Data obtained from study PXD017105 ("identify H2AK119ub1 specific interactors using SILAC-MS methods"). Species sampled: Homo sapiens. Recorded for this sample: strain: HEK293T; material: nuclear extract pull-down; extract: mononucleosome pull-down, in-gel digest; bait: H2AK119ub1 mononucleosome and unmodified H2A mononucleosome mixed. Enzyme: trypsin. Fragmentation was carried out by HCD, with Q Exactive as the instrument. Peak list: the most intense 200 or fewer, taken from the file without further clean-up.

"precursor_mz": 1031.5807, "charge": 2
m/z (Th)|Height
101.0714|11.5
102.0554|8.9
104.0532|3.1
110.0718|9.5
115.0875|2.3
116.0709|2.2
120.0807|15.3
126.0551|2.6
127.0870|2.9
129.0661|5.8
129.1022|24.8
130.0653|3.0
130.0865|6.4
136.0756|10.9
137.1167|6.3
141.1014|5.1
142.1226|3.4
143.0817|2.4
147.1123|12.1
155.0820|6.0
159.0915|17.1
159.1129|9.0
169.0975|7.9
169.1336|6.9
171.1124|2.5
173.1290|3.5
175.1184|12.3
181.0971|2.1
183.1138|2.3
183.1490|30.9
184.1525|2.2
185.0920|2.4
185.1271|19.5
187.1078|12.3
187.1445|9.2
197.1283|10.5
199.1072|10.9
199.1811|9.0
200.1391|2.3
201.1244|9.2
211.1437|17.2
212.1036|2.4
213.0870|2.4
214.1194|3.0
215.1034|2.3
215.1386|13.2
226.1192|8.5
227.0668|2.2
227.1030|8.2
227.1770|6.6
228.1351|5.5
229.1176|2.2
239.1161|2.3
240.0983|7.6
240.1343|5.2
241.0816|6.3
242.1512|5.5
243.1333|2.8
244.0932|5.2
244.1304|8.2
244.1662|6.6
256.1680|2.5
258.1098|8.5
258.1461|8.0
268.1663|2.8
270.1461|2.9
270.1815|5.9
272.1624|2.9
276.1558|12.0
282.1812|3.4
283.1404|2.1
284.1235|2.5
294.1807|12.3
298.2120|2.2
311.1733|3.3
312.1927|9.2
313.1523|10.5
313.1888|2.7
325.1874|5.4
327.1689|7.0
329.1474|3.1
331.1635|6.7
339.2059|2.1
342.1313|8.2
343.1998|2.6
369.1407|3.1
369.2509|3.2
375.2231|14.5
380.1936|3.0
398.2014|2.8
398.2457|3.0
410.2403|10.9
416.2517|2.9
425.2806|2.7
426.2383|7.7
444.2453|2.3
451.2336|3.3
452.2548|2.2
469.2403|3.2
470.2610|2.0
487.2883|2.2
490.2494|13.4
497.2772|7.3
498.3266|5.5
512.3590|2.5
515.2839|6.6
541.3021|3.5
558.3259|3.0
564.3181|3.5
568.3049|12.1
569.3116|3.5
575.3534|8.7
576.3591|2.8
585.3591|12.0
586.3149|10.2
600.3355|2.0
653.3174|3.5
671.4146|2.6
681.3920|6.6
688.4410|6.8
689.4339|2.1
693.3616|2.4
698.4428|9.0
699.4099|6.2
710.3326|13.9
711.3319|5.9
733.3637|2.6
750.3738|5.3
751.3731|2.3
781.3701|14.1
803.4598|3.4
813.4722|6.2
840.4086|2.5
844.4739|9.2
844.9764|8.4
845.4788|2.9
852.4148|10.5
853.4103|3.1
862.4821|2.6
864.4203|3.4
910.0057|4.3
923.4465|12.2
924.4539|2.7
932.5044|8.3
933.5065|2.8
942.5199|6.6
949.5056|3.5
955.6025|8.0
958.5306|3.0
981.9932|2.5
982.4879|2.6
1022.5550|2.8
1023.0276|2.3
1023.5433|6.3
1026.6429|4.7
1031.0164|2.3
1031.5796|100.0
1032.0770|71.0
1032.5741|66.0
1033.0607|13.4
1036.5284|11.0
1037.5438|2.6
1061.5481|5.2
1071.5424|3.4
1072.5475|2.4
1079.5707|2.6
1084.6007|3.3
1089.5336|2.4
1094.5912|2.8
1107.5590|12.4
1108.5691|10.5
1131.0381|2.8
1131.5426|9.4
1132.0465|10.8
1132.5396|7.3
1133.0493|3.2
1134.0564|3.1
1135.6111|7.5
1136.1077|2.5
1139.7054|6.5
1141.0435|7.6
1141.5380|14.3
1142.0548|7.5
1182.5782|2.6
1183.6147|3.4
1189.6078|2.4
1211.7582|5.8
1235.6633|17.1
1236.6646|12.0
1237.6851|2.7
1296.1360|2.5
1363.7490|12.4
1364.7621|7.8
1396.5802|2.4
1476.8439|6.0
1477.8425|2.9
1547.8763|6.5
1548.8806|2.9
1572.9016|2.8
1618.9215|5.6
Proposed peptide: SGVSLAALKKALAAAGYDVEK
Match confidence: secure, 99%
Molecular formula: C92H156N24O29; Calculated monoisotopic mass: 2061.1470 Da; Matched intensity: 48%; Cleavages seen: 18 of 20; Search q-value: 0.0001; Precursor neutral mass: 2061.147 Da; Residues whose order the peaks leave open: S1-V3
Peak annotations:
102.0554  Imm-E
129.1022  y1-H2O
130.0865  y1-NH3
136.0756  Imm-Y
147.1123  y1
214.1194  int(AAA)
226.1192  b3-H2O
244.1304  b3
256.1680  int(LAA)
258.1461  y2-H2O
272.1624  int(SLA)
276.1558  y2
313.1523  b4-H2O
331.1635  b4
343.1998  int(SLAA)
369.2509  int(LAAL)
375.2231  y3
416.2517  a5
426.2383  b5-H2O
444.2453  b5
487.2883  a6
490.2494  y4
497.2772  b6-H2O
515.2839  b6
558.3259  a7
568.3049  b7-H2O
569.3116  b7-H2O 13C
586.3149  b7
653.3174  y5
681.3920  b8-H2O
699.4099  b8
710.3326  y6
711.3319  y6 13C
781.3701  y7
844.4739  b18++
844.9764  b18++ 13C
845.4788  b18++ 13C2
852.4148  y8
910.0057  y18++
923.4465  y9
924.4539  y9 13C
949.5056  b20-H2O++
955.6025  b10
958.5306  b20++
1022.5550  p-H2O++
1026.6429  b11
1031.5796  p++
1032.0770  p++ 13C
1032.5741  p++ 13C2
1036.5284  y10
1107.5590  y11
1108.5691  y11 13C
1139.7054  b12
1235.6633  y12
1236.6646  y12 13C
1363.7490  y13
1364.7621  y13 13C
1476.8439  y14
1477.8425  y14 13C
1547.8763  y15
1548.8806  y15 13C
1572.9016  b17
1618.9215  y16